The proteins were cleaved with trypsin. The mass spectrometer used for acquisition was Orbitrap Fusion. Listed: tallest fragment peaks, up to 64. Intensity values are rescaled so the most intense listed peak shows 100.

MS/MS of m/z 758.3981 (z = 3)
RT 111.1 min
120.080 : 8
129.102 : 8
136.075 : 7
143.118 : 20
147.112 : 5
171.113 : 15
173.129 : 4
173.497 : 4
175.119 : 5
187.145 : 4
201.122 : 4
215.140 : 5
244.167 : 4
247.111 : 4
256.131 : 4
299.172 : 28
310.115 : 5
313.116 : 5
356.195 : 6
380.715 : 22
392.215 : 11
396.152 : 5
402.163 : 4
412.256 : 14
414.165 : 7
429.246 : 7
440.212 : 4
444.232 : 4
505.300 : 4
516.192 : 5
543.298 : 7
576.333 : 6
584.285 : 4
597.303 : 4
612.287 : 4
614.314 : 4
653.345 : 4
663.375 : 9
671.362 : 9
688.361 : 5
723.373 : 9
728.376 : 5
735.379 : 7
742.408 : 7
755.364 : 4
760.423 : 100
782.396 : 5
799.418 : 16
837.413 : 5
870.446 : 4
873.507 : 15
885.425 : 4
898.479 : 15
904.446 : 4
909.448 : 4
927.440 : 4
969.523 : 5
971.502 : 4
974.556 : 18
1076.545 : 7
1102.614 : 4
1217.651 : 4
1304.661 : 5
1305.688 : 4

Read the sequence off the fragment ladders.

The 3+ precursor ion, m/z 758.3981, has neutral mass 2272.172 Da.

y-ion series, C-terminus onward, starting at 19.018 (water plus a proton):
y1 147.112: +128.094 = K
y 392.215: +245.103 = possibly M + N (order not shown)
y 505.300: +113.085 = L/I
y 576.333: +71.033 = A
y 663.375: +87.042 = S
y 760.423: +97.048 = P
y 873.507: +113.084 = L/I
y 974.556: +101.049 = T
y 1102.614: +128.058 = possibly Q, or A + G (order not shown)
y 1217.651: +115.037 = perhaps D
From the last y ion to the whole peptide (MH+): 1055.53 = an open gap

We read the b series from the N-terminus, starting from a proton (1.007):
b2 171.113: +170.106 = possibly A + V, or G + L/I (order not shown)
b3 299.172: +128.059 = Q
b4 412.256: +113.084 = L/I
b5 543.298: +131.042 = M
b6 671.362: +128.064 = Q
b7 799.418: +128.056 = Q
b8 898.479: +99.061 = V
b9 969.523: +71.044 = A

Between the cleavages of b 969.523 and y 1217.651, by the precursor mass: 87.01 = S

So far the sequence reads <gap 170.106>QLMQQVAS<gap 115.037><gap 128.058>TLPSAL<gap 245.103>K, with masses in place of the unread parts. Read L as L or I.

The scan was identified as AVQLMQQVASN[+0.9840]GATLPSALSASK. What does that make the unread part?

170.106 = AV (calculated 170.106)
115.037 = N[+0.9840] (calculated 115.027)
128.058 = GA (calculated 128.059)
245.103 = SAS (calculated 245.101)
Total: 2272.173 Da calculated, 2272.172 Da from the precursor.

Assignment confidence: secure, 98%
Fragment matches: 760.423 [y(8)], 299.172 [b(3)], 380.715 [y(8)^2], 143.118 [a(2)], 974.556 [y(10)], 799.418 [b(7)], 898.479 [b(8)], 873.507 [y(9)], 171.113 [b(2)], 412.256 [b(4)], 392.215 [y(4)], 671.362 [b(6)], 663.375 [y(7)], 129.102 [y(1)-18], 543.298 [b(5)], 742.408 [y(8)-18], 356.195 [int. QQV], 576.333 [y(6)], 969.523 [b(9)], 688.361 [y(15)^2], 1304.661 [y(14)], 147.112 [y(1)], 782.396 [b(7)-17], 215.140 [int. TL], 505.300 [y(5)], 187.145 [int. TL-28], 1217.651 [y(13)], 653.345 [b(6)-18], 201.122 [int. LS], 256.131 [int. PSA], 173.129 [int. LS-28], 1102.614 [y(12)]